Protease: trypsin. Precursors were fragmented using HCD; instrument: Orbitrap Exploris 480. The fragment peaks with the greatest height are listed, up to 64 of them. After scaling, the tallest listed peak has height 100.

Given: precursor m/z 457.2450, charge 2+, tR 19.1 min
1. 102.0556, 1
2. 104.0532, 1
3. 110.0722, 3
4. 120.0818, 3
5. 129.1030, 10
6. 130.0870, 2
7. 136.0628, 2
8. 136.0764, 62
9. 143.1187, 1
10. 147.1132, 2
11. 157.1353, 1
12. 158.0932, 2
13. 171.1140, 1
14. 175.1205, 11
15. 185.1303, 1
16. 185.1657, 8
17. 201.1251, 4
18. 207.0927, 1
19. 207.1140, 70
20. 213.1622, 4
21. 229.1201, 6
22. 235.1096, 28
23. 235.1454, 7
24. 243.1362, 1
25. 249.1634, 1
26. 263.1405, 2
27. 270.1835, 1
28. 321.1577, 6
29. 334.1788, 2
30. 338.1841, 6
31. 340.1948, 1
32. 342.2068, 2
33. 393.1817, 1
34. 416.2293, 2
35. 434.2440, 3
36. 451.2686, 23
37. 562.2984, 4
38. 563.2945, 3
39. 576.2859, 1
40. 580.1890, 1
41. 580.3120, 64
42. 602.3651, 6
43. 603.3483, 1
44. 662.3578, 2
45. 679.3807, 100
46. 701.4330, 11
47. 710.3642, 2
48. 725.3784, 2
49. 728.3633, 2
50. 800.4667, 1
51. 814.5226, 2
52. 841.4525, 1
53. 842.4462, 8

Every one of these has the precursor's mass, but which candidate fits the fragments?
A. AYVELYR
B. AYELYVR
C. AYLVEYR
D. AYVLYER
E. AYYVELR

Candidate A, AYVELYR.

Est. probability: 0.99
Annotation: 175.1205 is y_1, 338.1841 is y_2, 451.2686 is y_3, 580.3120 is y_4, 679.3807 is y_5, 340.1948 is y_5²⁺, 842.4462 is y_6, 235.1096 is b_2, 334.1788 is b_3, 158.0932 is y_1-NH3, 321.1577 is y_2-NH3, 434.2440 is y_3-NH3, 562.2984 is y_4-H2O, 662.3578 is y_5-NH3, 207.1140 is a_2, 201.1251 is internal-VE-CO, 229.1201 is internal-VE, 235.1454 is internal-YV-CO, 243.1362 is internal-EL, 263.1405 is internal-YV, 342.2068 is internal-VEL, 102.0556 is imm. E, 136.0764 is imm. Y